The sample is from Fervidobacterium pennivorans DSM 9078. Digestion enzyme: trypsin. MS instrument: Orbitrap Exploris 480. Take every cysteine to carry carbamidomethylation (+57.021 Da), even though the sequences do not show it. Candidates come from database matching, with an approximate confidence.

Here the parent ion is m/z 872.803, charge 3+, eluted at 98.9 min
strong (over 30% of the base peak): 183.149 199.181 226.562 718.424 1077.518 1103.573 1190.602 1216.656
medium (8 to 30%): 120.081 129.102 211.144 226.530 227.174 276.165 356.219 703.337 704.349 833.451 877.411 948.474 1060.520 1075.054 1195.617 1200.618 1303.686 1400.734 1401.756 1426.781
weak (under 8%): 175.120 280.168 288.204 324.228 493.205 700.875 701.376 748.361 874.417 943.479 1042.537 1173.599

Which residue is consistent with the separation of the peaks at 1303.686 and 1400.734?
The match is proline (P): gap 97.048, residue mass 97.053.

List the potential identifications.
LIEIAERYDIPILEDDPYGLLR
Estimated confidence: secure

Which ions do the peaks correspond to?
718.424  y6
1103.573  b9
1216.656  b10
183.149  int. IP-CO
199.181  a2
1077.518  y9
1190.602  y10
211.144  int. IP
227.174  b2
948.474  y8
833.451  y7
1195.617  y20(2+)
356.219  b3
1400.734  y12
1426.781  b12
1303.686  y11
175.120  y1
288.204  y2
701.376  y12(2+) iso1
324.228  int. IPI
700.875  y12(2+)

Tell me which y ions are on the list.
y1, y2, y6, y7, y8, y9, y10, y11, y12 and y20.